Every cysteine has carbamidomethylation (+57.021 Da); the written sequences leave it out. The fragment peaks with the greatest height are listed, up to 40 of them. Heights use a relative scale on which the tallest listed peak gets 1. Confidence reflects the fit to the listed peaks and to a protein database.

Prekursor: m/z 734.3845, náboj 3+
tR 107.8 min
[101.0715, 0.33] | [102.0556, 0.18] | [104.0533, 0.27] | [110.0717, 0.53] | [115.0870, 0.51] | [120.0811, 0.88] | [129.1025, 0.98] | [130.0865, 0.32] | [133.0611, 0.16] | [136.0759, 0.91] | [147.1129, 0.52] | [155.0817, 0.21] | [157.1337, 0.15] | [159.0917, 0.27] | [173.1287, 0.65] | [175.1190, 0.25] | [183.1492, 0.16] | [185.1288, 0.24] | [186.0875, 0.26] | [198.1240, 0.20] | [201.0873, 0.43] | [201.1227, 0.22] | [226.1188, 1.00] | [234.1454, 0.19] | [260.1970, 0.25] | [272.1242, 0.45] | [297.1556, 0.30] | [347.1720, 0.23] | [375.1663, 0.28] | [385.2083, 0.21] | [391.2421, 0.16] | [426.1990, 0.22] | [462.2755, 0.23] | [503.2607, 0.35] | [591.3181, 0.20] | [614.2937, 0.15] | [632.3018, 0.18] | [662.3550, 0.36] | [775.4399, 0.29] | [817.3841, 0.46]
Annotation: {"147.11": "y1", "260.20": "y2", "391.24": "y3", "462.28": "y4", "591.32": "y5", "662.36": "y6", "775.44": "y7", "186.09": "b2", "817.38": "b8", "129.10": "y1-H2O", "130.09": "y1-NH3", "426.20": "b4-NH3", "272.12": "internal-AEA", "297.16": "internal-PQA", "375.17": "internal-GPGY", "385.21": "internal-AEAL", "614.29": "internal-PGYPQA", "101.07": "imm(Q)", "102.06": "imm(E)", "104.05": "imm(M)", "136.08": "imm(Y)"}
Possible identities:
* GQEKGPGYPQAEALLAEAMLK (prob. 90%)
Modified residues: none
Chemical formula: C97H157N25O31S
Calculated mass: 2200.1198 Da
Precursor error: +5.4 ppm
Backbone bonds with an ion: 9 of 20
From protein: BAR domain-containing protein (SH3GL2, A0ABI7Y6G9)
Order taken from the database: G1-Q2, E3-Y8, P9-L14

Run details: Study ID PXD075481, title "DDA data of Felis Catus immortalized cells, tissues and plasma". Taxon: Felis catus. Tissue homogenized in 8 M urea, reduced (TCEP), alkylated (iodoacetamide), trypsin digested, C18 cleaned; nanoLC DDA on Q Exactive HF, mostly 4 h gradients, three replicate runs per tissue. Sample details: material: brain tissue; health: healthy. Digested with trypsin. Note that the data were acquired on Q Exactive HF with HCD fragmentation.